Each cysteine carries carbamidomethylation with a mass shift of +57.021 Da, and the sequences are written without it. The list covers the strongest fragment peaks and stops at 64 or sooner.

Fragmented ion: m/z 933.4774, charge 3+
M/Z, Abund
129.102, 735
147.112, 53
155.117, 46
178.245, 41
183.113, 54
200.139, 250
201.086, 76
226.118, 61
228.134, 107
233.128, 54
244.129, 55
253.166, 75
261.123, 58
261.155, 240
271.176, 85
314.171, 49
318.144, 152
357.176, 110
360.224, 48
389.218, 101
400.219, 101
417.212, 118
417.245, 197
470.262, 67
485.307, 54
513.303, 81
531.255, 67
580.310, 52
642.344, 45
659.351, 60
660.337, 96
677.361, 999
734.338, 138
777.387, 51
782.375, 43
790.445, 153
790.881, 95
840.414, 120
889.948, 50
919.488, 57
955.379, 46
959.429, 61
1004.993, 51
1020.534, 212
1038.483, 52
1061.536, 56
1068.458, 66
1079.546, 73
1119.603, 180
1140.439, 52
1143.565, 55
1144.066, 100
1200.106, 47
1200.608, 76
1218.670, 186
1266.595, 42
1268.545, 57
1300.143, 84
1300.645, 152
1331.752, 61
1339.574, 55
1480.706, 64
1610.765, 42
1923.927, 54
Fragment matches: 147.11 = y1, 261.16 = y2, 360.22 = y3, 417.25 = y4, 580.31 = y5, 677.36 = y6, 790.45 = y7, 919.49 = y8, 1020.53 = y9, 1119.60 = y10, 1218.67 = y11, 1331.75 = y12, 1143.57 = y20++, 1200.11 = y21++, 1300.14 = y23++, 200.14 = b2, 271.18 = b3, 400.22 = b4, 513.30 = b5, 642.34 = b6, 959.43 = b9, 1339.57 = b12, 734.34 = b13++, 790.88 = b14++, 840.41 = b15++, 889.95 = b16++, 1004.99 = b18++, 1061.54 = b19++, 129.10 = y1-H2O, 244.13 = y2-NH3, 660.34 = y6-NH3, 183.11 = b2-NH3, 253.17 = b3-H2O, 485.31 = a5, 201.09 = int. AE, 233.13 = int. PY-CO, 261.12 = int. PY, 314.17 = int. AEI, 318.14 = int. PYG, 417.21 = int. PYGV, 531.26 = int. PYGVN, 1144.07 = y20++ 13C, 1200.61 = y21++ 13C, 1300.65 = y23++ 13C
ID: AKAEIESDDQHDKIVVTEIPYGVNK (99%)
Formula: C122H196N32O43 | Calculated monoisotopic mass: 2797.4134 Da | Precursor error: -1.1 ppm | Intensity explained: 82% | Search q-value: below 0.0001 | Observed mass: 2797.410 Da | Residues whose order the peaks leave open: A1-K2, S7-D9, Q10-D12

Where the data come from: The sample is from Prevotella intermedia ATCC 25611 = DSM 20706. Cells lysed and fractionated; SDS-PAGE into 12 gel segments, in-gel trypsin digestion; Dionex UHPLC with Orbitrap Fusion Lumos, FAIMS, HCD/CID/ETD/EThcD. Conditions of this sample: strain: ATCC 25611. The protein sample was treated with trypsin for digestion. The instrument in this experiment was Orbitrap Fusion Lumos.